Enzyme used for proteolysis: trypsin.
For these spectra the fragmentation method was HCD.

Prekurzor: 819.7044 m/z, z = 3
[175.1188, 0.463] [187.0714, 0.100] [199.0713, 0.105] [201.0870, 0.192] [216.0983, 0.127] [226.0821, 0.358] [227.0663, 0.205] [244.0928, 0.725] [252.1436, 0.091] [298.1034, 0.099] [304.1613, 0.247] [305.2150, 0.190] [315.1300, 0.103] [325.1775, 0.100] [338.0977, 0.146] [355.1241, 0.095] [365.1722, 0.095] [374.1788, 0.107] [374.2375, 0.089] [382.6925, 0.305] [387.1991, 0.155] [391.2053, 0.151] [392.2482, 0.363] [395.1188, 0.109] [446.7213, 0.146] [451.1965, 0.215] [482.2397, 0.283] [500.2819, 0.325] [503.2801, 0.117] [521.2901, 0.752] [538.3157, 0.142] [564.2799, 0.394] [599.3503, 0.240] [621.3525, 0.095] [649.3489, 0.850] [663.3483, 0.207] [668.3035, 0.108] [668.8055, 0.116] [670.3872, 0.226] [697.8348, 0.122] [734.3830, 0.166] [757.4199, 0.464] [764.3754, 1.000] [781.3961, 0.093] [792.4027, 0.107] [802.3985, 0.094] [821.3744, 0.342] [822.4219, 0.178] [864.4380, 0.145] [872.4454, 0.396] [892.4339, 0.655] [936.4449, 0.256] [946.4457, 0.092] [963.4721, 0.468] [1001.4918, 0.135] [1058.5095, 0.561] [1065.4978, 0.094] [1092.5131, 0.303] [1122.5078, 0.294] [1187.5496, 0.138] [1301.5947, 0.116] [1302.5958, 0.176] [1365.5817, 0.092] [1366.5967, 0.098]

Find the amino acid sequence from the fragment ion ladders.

Precursor: m/z 819.7044; charge: 3+; neutral mass: 2456.091 Da.

With water plus a proton (19.018) as the starting point, the y ladder from the C-terminus reads:
y1 175.1188: +156.1010 = R
y2 304.1613: +129.0425 = E
y3 451.1965: +147.0352 = M(+15.99)
y4 564.2799: +113.0834 = L/I
y5 663.3483: +99.0684 = V
y6 734.3830: +71.0347 = A
y8 936.4449: +202.0619 = a mass that would fit A + M, or D + S
y9 1065.4978: +129.0529 = E
y10 1122.5078: +57.0100 = G
y12 1365.5817: +243.0739 = a mass that would fit D + Q, or E + N
From the final y ion to the full peptide (MH+): 1091.52 = an open gap

With a proton (1.007) as the starting point, the b ladder from the N-terminus reads:
b1 392.2482: +391.2409 = S with the terminal +304.21
b2 521.2901: +129.0419 = E
b3 649.3489: +128.0588 = Q
b4 764.3754: +115.0265 = D
b5 892.4339: +128.0585 = Q
b6 963.4721: +71.0382 = A
b7 1092.5131: +129.0410 = E

Reading, N- to C-terminus: [TMTpro]-SEQDQAE<gap 243.0739>GE<gap 202.0619>AVLM[Oxidation]ER (unresolved stretches are given as masses). Mass does not tell L from I, so L stands for either.

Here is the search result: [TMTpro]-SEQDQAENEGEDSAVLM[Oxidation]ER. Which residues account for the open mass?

- NE: calculated 243.086, observed 243.0739
- DS: calculated 202.059, observed 202.0619
Whole peptide: calculated 2456.093 Da, measured 2456.091.

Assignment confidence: 0.99
Peak assignments: {"175.1188": "y1", "304.1613": "y2", "451.1965": "y3", "564.2799": "y4", "663.3483": "y5", "734.3830": "y6", "936.4449": "y8", "1065.4978": "y9", "1122.5078": "y10", "1365.5817": "y12", "392.2482": "b1", "521.2901": "b2", "649.3489": "b3", "764.3754": "b4", "892.4339": "b5", "963.4721": "b6", "1092.5131": "b7", "387.1991": "y3-CH4SO", "500.2819": "y4-CH4SO", "599.3503": "y5-CH4SO", "670.3872": "y6-CH4SO", "757.4199": "y7-CH4SO", "872.4454": "y8-CH4SO", "1001.4918": "y9-CH4SO", "1058.5095": "y10-CH4SO", "1187.5496": "y11-CH4SO", "1301.5947": "y12-CH4SO", "503.2801": "b2-H2O", "946.4457": "b6-NH3", "621.3525": "a3", "864.4380": "a5", "187.0714": "EG internal", "201.0870": "AE internal", "216.0983": "QD-CO internal", "244.0928": "QD internal", "315.1300": "DQA internal", "305.2150": "cleaved tag", "1302.5958": "y12-CH4SO isotope", "1366.5967": "y12 isotope"}